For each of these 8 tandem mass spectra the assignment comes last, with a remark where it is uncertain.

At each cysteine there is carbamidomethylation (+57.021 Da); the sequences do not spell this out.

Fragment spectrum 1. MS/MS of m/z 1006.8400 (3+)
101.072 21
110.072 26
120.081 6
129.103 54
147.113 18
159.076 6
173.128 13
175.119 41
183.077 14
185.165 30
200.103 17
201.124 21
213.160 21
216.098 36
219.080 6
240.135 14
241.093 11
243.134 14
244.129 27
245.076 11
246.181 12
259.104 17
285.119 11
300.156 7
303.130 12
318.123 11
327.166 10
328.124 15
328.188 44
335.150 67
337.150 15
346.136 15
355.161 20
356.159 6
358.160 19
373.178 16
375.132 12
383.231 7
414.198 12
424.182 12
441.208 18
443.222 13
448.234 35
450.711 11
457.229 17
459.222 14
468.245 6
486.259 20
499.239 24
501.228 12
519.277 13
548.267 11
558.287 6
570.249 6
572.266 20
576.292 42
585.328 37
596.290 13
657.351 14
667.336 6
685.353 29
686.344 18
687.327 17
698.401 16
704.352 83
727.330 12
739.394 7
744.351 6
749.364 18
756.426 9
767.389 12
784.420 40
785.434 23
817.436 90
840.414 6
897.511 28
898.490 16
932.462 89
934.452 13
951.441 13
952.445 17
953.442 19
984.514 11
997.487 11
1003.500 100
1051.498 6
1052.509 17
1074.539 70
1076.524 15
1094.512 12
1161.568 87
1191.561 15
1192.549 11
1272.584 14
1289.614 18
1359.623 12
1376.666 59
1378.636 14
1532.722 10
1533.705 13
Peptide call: AQKDELVLSGNSLEGVSQSAADIQQICR with an M+2 precursor 90%; else AQKDELVLSGN[+0.9840]SLEGVSQSAADIQQICR with an M+1 precursor 5%
From protein: 60S ribosomal protein L9 (NCU02744, Q7SGA6)
Protein's organism: Neurospora crassa
Order taken from the database: A1-Q2, K3-D4, S9-V16, S17-Q18
Peak identities, taking the likeliest candidate:
y_1 +R: 175.119
y_2 +C: 335.150
y_3 +I: 448.234
y_4 +Q: 576.292
y_5 +Q: 704.352
y_6 +I: 817.436
y_7 +D: 932.462
y_8 +A: 1003.500
y_9 +A: 1074.539
y_10 +S: 1161.568
y_12 +SQ: 1376.666
b_2 +AQ: 200.103
b_4 +KD: 443.222
b_5 +E: 572.266
b_6 +L: 685.353
b_7 +V: 784.420
b_8 +L: 897.511
y_2-NH3: 318.123
y_5-NH3: 687.327
y_12-NH3: 1359.623
y_20-H2O(2+): 1051.498
b_2-NH3: 183.077
b_6-H2O: 667.336
b_7-NH3: 767.389
a_7: 756.426
internal-SA: 159.076
internal-LS-CO: 173.128
internal-LV-CO: 185.165
internal-LS: 201.124
internal-LV: 213.160
internal-SQ: 216.098
internal-SGN-H2O: 241.093
internal-EL: 243.134
internal-KD: 244.129
internal-DE: 245.076
internal-SGN: 259.104
internal-SQS-H2O: 285.119
internal-LEG: 300.156
internal-SQS: 303.130
internal-SGNS: 346.136
internal-DEL: 358.160
internal-DELV: 457.229
internal-KDEL: 486.259
internal-QKDE: 501.228
imm(Q): 101.072

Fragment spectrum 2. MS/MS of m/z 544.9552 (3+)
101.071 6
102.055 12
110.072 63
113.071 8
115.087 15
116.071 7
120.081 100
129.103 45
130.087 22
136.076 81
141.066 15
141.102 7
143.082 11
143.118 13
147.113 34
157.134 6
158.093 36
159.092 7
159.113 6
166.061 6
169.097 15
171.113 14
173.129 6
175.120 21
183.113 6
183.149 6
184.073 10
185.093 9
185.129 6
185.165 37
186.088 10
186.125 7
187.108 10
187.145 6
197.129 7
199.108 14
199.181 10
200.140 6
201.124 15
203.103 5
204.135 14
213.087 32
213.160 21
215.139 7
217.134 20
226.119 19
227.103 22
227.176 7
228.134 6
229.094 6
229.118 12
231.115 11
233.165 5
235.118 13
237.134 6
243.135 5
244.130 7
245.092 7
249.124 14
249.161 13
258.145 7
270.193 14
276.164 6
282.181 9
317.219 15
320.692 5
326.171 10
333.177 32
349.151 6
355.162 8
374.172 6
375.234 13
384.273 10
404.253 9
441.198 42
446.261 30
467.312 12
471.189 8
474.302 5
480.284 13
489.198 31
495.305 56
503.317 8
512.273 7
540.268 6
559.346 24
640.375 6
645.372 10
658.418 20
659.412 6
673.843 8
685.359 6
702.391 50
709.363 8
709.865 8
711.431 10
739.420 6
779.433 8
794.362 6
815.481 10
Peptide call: EFPDLDVIGGNVVTR with an M+2 precursor 98%
From protein: Inosine-5'-monophosphate dehydrogenase (NCU03117, Q7SFX7)
Protein's organism: Neurospora crassa
Order taken from the database: E1-P3, L5-V7, G10-N11
Peak identities:
y_1 +R: 175.120
y_2 +T: 276.164
y_3 +V: 375.234
y_4 +V: 474.302
y_6 +GN: 645.372
y_7 +G: 702.391
y_8 +I: 815.481
b_3 +EFP: 374.172
b_4 +D: 489.198
y_1-NH3: 158.093
y_7-NH3: 685.359
b_4-H2O: 471.189
a_1: 102.055
a_2: 249.124
internal-IGG: 228.134
internal-GGN: 229.094
internal-PDL: 326.171
internal-PDLD: 441.198
internal-PDLDV: 540.268
imm(F): 120.081
Likely co-fragmented peptide: AATEPEFDIVIIGEK (3+, m/z 544.62): b_2 143.082, y_1 147.113, b_3 244.130, y_3 333.177, y_4 446.261, y_5 559.346, y_6 658.418

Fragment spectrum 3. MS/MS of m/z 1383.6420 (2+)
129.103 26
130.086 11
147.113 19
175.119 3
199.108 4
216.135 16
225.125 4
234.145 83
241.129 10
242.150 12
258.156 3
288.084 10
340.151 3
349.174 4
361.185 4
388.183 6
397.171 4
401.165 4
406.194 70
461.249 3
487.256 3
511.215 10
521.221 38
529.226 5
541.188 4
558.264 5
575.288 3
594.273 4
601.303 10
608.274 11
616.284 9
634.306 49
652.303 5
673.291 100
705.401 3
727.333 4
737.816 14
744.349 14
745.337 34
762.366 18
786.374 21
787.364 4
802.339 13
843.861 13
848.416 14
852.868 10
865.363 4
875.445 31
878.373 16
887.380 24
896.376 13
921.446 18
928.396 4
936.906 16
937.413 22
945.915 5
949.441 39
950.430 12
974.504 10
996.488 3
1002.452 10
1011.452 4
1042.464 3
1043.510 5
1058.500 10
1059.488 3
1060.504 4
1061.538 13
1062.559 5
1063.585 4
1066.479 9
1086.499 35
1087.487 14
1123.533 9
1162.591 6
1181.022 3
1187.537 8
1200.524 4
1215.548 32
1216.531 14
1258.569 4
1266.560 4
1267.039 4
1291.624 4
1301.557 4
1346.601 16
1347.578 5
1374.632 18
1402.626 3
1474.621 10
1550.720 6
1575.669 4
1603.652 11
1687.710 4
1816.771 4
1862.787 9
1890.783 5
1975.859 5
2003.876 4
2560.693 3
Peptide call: TREGNDLYHEMQETSVIQLDGDSK with an M+1 precursor 99%
From protein: ATP synthase subunit beta, mitochondrial (atp-2, P23704)
Protein's organism: Neurospora crassa
Order taken from the database: T1-R2, E3-N5
Peak identities:
y_1 +K: 147.113
y_2 +S: 234.145
y_3 +D: 349.174
y_4 +G: 406.194
y_5 +D: 521.221
y_6 +L: 634.306
y_7 +Q: 762.366
y_8 +I: 875.445
y_9 +V: 974.504
y_10 +S: 1061.538
y_11 +T: 1162.591
y_12 +E: 1291.624
y_14 +MQ: 1550.720
b_2 +TR: 258.156
b_5 +EGN: 558.264
b_6 +D: 673.291
b_7 +L: 786.374
b_8 +Y: 949.441
b_9 +H: 1086.499
b_10 +E: 1215.548
b_11 +M: 1346.601
b_12 +Q: 1474.621
b_12(2+): 737.816
b_13 +E: 1603.652
b_13(2+): 802.339
b_14(2+) +T: 852.868
b_15(2+) +S: 896.376
b_16(2+) +V: 945.915
b_17 +I: 2003.876
b_17(2+): 1002.452
b_18(2+) +Q: 1066.479
b_22(2+): 1266.560
y_1-H2O: 129.103
y_1-NH3: 130.086
y_2-H2O: 216.135
y_4-H2O: 388.183
y_6-H2O: 616.284
y_7-H2O: 744.349
y_7-NH3: 745.337
y_21-H2O(2+): 1181.022
b_2-NH3: 241.129
b_14-NH3: 1687.710
b_14-H2O(2+): 843.861
b_15-H2O(2+): 887.380
b_16-H2O(2+): 936.906
b_16-NH3(2+): 937.413
b_21-NH3(2+): 1200.524
b_23-NH3(2+): 1301.557
a_8: 921.446
a_9: 1058.500
a_10: 1187.537
prec-NH3(2+): 1374.632
internal-IQ: 242.150
internal-DGD: 288.084
internal-LDGD: 401.165

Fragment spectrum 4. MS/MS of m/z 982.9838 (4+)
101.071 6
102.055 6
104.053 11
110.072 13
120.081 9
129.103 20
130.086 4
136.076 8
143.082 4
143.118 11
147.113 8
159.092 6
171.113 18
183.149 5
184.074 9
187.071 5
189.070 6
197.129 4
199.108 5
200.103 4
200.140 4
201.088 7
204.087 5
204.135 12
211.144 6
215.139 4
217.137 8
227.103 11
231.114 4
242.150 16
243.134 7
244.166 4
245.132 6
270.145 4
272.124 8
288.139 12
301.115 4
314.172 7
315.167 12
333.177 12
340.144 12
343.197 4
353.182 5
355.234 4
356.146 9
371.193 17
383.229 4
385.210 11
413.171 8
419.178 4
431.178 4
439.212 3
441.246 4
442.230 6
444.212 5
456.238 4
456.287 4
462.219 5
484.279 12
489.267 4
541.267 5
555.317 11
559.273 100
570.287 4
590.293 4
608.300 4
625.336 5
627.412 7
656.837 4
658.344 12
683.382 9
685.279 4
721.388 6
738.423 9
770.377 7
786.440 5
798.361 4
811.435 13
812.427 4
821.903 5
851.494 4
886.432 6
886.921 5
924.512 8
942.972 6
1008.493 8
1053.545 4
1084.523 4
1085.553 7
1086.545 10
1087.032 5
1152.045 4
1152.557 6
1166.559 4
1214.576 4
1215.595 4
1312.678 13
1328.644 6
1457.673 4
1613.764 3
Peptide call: VAAEIAQQLENGETGIMGVMIESNINEGNQKVPEEGK with an M+2 precursor 55%; else VAAEIAQQLEN[+0.9840]GETGIMGVMIESNINEGNQKVPEEGK with an M+1 precursor 45%
From protein: Phospho-2-dehydro-3-deoxyheptonate aldolase (aro-7, Q7SCQ0)
Protein's organism: Neurospora crassa
Peak identities, taking the likeliest candidate:
y_1 +K: 147.113
y_2 +G: 204.135
y_3 +E: 333.177
y_4 +E: 462.219
y_5 +P: 559.273
y_6 +V: 658.344
y_7 +K: 786.440
y_10 +GNQ: 1085.553
y_12 +NE: 1328.644
y_15(2+) +SNI: 821.903
y_16(2+) +E: 886.432
y_17(2+) +I: 942.972
y_18(2+) +M: 1008.493
y_20(2+) +GV: 1086.545
y_21(2+) +M: 1152.045
b_2 +VA: 171.113
b_3 +A: 242.150
b_4 +E: 371.193
b_5 +I: 484.279
b_6 +A: 555.317
b_7 +Q: 683.382
b_8 +Q: 811.435
b_9 +L: 924.512
b_10 +E: 1053.545
y_1-H2O: 129.103
y_1-NH3: 130.086
y_3-H2O: 315.167
y_4-H2O: 444.212
y_5-H2O: 541.267
y_7-NH3(2+): 385.210
y_30-H2O(2+): 1613.764
b_4-H2O: 353.182
a_2: 143.118
a_4: 343.197
internal-AA: 143.082
internal-GE: 187.071
internal-MG: 189.070
internal-VP: 197.129
internal-PE-CO: 199.108
internal-AQ: 200.103
internal-AE: 201.088
internal-EI-CO: 215.139
internal-IM-CO: 217.137
internal-PE: 227.103
internal-EI: 243.134
internal-IM: 245.132
internal-AAE: 272.124
internal-MGV: 288.139
internal-ENG: 301.115
internal-AEI: 314.172
internal-PEE: 356.146
internal-MGVM: 419.178
internal-IAQQ: 441.246
internal-EIAQ: 442.230
imm(Q): 101.071
imm(E): 102.055
imm(M): 104.053

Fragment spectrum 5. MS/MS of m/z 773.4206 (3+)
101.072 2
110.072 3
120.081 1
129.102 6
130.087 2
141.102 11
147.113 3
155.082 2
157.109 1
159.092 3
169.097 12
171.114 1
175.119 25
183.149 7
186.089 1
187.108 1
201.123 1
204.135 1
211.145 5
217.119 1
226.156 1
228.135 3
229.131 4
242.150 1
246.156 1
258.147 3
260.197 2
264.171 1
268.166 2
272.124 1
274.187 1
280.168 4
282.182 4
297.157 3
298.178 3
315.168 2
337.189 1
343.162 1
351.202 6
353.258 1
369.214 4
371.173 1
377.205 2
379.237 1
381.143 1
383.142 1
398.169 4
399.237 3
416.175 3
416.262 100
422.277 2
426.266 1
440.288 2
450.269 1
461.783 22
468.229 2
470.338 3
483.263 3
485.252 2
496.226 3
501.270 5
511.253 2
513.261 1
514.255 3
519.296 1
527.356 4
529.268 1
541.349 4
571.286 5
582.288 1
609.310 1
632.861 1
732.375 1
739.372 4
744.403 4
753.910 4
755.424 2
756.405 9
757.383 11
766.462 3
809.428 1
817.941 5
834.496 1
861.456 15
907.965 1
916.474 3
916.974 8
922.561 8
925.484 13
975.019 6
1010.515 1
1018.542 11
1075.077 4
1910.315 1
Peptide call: APLSVQSQNQQVDAGPRPVIGR with an M+1 precursor 99%
From protein: BAR domain-containing protein (NCU01068, Q1K8A1)
Protein's organism: Neurospora crassa
Order taken from the database: A1-P2, V5-Q6, Q11-V12, G15-R17, P18-G21
Peak identities:
y_1 +R: 175.119
y_5: 541.349
y_8(2+) +GPR: 426.266
y_9 +A: 922.561
y_9(2+): 461.783
y_10(2+) +D: 519.296
y_12(2+) +QV: 632.861
y_14(2+) +NQ: 753.910
y_15(2+) +Q: 817.941
y_16(2+) +S: 861.456
y_18(2+) +VQ: 975.019
y_19(2+) +S: 1018.542
y_20(2+) +L: 1075.077
b_2 +AP: 169.097
b_3 +L: 282.182
b_4 +S: 369.214
b_9: 925.484
y_1-H2O: 157.109
y_8-NH3: 834.496
y_15-NH3(2+): 809.428
y_17-H2O(2+): 916.474
y_17-NH3(2+): 916.974
b_3-H2O: 264.171
b_4-H2O: 351.202
b_5-H2O: 450.269
a_2: 141.102
internal-PLS-H2O: 280.168
internal-SVQ-H2O: 297.157
internal-PLS: 298.178
internal-SVQ: 315.168
internal-QVD: 343.162
imm(Q): 101.072

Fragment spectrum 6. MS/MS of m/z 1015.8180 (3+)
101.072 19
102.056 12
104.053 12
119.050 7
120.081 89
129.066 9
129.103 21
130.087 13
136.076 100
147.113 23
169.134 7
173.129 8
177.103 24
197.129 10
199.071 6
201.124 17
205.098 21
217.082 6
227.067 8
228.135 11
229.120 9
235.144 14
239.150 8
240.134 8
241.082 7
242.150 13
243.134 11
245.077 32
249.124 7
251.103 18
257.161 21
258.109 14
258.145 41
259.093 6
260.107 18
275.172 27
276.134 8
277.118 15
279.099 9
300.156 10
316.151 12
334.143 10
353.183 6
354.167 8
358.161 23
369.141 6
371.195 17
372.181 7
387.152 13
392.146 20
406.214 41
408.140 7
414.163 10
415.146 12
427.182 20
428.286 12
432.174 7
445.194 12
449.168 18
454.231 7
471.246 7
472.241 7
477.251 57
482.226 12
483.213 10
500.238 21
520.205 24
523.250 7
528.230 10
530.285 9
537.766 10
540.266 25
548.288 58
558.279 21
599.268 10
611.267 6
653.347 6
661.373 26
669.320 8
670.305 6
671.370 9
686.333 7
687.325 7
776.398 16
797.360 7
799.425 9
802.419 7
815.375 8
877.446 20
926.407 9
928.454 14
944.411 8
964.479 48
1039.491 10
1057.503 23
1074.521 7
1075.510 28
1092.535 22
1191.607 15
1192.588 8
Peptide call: ISLDELQEEIAGFEDYVQSTDIAAMQK with an M+2 precursor 99%
From protein: Elongation factor 1-beta (NCU06035, Q7S4F0)
Protein's organism: Neurospora crassa
Order taken from the database: I1-S2, L3-E5, I10-Y16
Peak identities:
y_1 +K: 147.113
y_2 +Q: 275.172
y_3 +M: 406.214
y_4 +A: 477.251
y_5 +A: 548.288
y_6 +I: 661.373
y_7 +D: 776.398
y_8 +T: 877.446
y_9 +S: 964.479
y_10 +Q: 1092.535
y_11 +V: 1191.607
b_2 +IS: 201.124
b_5 +LDE: 558.279
b_6 +L: 671.370
b_7 +Q: 799.425
b_9 +EE: 1057.503
y_1-H2O: 129.103
y_1-NH3: 130.087
y_2-H2O: 257.161
y_2-NH3: 258.145
y_10-H2O: 1074.521
y_10-NH3: 1075.510
y_10-H2O(2+): 537.766
y_12-NH3(2+): 669.320
b_5-H2O: 540.266
b_6-H2O: 653.347
b_9-H2O: 1039.491
a_2: 173.129
a_5: 530.285
internal-AG: 129.066
internal-GF-CO: 177.103
internal-TD-H2O: 199.071
internal-GF: 205.098
internal-TD: 217.082
internal-DE-H2O: 227.067
internal-VQ: 228.135
internal-LD: 229.120
internal-EE-H2O: 241.082
internal-LQ: 242.150
internal-EL: 243.134
internal-DE: 245.077
internal-FE-CO: 249.124
internal-DY-CO: 251.103
internal-QE: 258.109
internal-EE: 259.093
internal-MQ: 260.107
internal-AGF: 276.134
internal-FE: 277.118
internal-DY: 279.099
internal-DIA: 300.156
internal-SLD: 316.151
internal-GFE: 334.143
internal-ELQ-H2O: 353.183
internal-LDE: 358.161
internal-QEE-H2O: 369.141
internal-ELQ: 371.195
internal-QEE: 387.152
internal-FED: 392.146
internal-EDY: 408.140
internal-QSTD: 432.174
internal-SLDE: 445.194
internal-GFED: 449.168
internal-LDEL: 471.246
internal-ELQE: 500.238
imm(Q): 101.072
imm(E): 102.056
imm(M): 104.053
imm(F): 120.081
imm(Y): 136.076

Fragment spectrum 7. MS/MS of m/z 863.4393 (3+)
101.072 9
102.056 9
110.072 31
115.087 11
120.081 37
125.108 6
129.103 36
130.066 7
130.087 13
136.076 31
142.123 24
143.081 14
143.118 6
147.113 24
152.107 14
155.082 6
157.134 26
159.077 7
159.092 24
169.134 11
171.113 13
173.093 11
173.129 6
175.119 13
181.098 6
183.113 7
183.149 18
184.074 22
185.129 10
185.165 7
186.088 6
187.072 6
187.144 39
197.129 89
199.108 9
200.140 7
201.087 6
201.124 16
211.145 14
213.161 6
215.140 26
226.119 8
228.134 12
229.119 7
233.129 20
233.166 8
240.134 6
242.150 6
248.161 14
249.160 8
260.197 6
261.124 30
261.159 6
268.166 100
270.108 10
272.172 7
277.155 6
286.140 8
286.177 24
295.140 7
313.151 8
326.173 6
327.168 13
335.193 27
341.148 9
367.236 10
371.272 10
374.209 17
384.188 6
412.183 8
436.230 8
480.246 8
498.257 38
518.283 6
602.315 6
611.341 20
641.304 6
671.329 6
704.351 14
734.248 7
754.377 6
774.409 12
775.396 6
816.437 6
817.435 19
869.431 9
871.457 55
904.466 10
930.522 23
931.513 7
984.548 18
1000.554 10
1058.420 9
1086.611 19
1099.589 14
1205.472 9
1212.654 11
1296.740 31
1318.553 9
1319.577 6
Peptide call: LTAIFDSCHSGSVLDLPYIYSTK with an M+1 precursor 90%
From protein: Metacaspase-1A (casA, Q7S232)
Protein's organism: Neurospora crassa
Order taken from the database: L1-T2, I4-V13, L14-D15
Peak identities:
y_1 +K: 147.113
y_2 +T: 248.161
y_3 +S: 335.193
y_4 +Y: 498.257
y_5 +I: 611.341
y_6 +Y: 774.409
y_7 +P: 871.457
y_7(2+): 436.230
y_8 +L: 984.548
y_10 +LD: 1212.654
b_2 +LT: 215.140
b_3 +A: 286.177
y_1-H2O: 129.103
y_1-NH3: 130.087
y_4-H2O: 480.246
b_2-H2O: 197.129
b_3-H2O: 268.166
a_2: 187.144
internal-TA-H2O: 155.082
internal-AI-CO: 157.134
internal-TA: 173.093
internal-LP-CO: 183.149
internal-AI: 185.129
internal-VL-CO: 185.165
internal-LD-CO: 201.124
internal-LP: 211.145
internal-VL: 213.161
internal-LD: 229.119
internal-PY-CO: 233.129
internal-IF-CO: 233.166
internal-YI-CO: 249.160
internal-PY: 261.124
internal-IF: 261.159
internal-YI: 277.155
internal-DLP: 326.173
internal-LPY: 374.209
imm(H): 110.072
imm(F): 120.081
imm(Y): 136.076

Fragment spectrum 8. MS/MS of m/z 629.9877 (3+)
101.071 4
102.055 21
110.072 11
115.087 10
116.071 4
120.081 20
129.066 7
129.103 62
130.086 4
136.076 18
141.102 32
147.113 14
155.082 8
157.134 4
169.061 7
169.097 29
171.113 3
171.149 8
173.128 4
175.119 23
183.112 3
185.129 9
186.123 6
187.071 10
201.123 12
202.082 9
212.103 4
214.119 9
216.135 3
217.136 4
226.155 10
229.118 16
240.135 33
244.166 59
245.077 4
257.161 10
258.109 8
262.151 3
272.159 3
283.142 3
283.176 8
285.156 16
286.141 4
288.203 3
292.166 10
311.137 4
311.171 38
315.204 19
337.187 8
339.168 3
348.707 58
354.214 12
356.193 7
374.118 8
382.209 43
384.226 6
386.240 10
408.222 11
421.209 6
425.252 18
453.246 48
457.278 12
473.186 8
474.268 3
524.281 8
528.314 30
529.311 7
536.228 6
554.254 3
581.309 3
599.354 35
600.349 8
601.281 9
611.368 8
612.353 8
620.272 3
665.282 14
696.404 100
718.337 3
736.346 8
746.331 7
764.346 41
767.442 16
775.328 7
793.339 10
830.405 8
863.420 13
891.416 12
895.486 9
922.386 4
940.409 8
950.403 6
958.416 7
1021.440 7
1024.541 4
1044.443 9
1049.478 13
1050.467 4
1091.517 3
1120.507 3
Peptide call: YKEDEVVEGAAPAAAAAPK with an M+1 precursor 99%
From protein: Leucine--tRNA ligase, cytoplasmic (leu-6, P10857)
Protein's organism: Neurospora crassa
Order taken from the database: Y1-K2, D4-E5, E8-G9
Peak identities:
y_1 +K: 147.113
y_2 +P: 244.166
y_3 +A: 315.204
y_4 +A: 386.240
y_5 +A: 457.278
y_6 +A: 528.314
y_7 +A: 599.354
y_8 +P: 696.404
y_8(2+): 348.707
y_9 +A: 767.442
y_9(2+): 384.226
y_12 +EGA: 1024.541
b_2 +YK: 292.166
b_3 +E: 421.209
b_5 +DE: 665.282
b_6 +V: 764.346
b_7 +V: 863.420
b_9 +EG: 1049.478
b_10 +A: 1120.507
y_1-H2O: 129.103
y_1-NH3: 130.086
y_2-H2O: 226.155
b_6-H2O: 746.331
internal-AAA: 214.119
internal-AAP: 240.135
internal-EGA: 258.109
internal-AAAA: 285.156
internal-VEG: 286.141
internal-AAPA: 311.171
internal-EDE: 374.118
internal-PAAAA: 382.209
internal-PAAAAA: 453.246
internal-EDEV: 473.186
imm(E): 102.055
imm(Y): 136.076

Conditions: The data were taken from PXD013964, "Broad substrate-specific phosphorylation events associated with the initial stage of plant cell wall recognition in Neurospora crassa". Sample from Neurospora crassa. The sample: strain: FGSC 2489; genotype: wild type; medium: Vogel's salts, pre-grown on 2% sucrose; treatment: D-galacturonic acid + L-rhamnose; dose: 1 mM each; time: 2 minute. Enzyme used for proteolysis: trypsin. These spectra were measured on Q Exactive.